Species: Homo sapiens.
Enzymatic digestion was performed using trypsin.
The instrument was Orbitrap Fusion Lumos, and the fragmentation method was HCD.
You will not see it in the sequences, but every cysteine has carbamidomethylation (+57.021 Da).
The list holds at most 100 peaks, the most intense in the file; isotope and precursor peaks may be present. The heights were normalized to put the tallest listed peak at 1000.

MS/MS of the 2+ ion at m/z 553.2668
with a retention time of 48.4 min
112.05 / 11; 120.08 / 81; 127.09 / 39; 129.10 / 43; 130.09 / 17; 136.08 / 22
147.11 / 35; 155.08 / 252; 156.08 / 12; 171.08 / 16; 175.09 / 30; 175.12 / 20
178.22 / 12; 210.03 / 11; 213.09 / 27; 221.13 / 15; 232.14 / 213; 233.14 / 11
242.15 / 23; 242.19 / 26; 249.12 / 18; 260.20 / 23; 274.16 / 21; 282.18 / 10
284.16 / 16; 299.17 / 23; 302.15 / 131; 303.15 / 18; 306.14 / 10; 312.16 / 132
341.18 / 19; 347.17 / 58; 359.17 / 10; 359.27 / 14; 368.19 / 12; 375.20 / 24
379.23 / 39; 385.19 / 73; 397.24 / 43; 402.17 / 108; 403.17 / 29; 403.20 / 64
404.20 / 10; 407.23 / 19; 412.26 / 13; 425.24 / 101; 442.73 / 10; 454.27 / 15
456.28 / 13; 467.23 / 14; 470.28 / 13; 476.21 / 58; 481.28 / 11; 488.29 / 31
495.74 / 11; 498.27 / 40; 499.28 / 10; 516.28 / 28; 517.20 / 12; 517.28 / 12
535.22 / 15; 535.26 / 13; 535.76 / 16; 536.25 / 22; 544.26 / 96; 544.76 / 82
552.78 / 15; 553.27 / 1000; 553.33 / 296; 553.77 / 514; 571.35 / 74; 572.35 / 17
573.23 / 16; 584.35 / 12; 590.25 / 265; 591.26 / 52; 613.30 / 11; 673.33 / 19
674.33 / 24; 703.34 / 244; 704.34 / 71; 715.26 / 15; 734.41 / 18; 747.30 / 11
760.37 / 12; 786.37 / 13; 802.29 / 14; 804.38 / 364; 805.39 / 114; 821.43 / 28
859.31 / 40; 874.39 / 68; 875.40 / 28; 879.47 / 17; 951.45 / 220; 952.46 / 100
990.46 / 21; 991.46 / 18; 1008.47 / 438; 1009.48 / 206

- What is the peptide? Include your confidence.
  PGFTLNEDGR [high]

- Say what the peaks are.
  175.12 y(1)
232.14 y(2)
347.17 y(3)
476.21 y(4)
590.25 y(5)
703.34 y(6)
804.38 y(7)
951.45 y(8)
1008.47 y(9)
155.08 b(2)
302.15 b(3)
403.20 b(4)
516.28 b(5)
874.39 b(8)
573.23 y(5)-NH3
786.37 y(7)-H2O
467.23 y(8)-H2O++
990.46 y(9)-H2O
495.74 y(9)-H2O++
385.19 b(4)-H2O
498.27 b(5)-H2O
613.30 b(6)-NH3
127.09 a(2)
274.16 a(3)
375.20 a(4)
488.29 a(5)
544.26 p-H2O++
553.27 p++
221.13 int. FT-CO
249.12 int. FT
306.14 int. GFT
120.08 immonium F
156.08 b(2) 13C
233.14 y(2) 13C
303.15 b(3) 13C
404.20 b(4) 13C
499.28 b(5)-H2O 13C
517.28 b(5) 13C
544.76 p-H2O++ 13C
553.77 p++ 13C
591.26 y(5) 13C
704.34 y(6) 13C
805.39 y(7) 13C
875.40 b(8) 13C
952.46 y(8) 13C
1009.48 y(9) 13C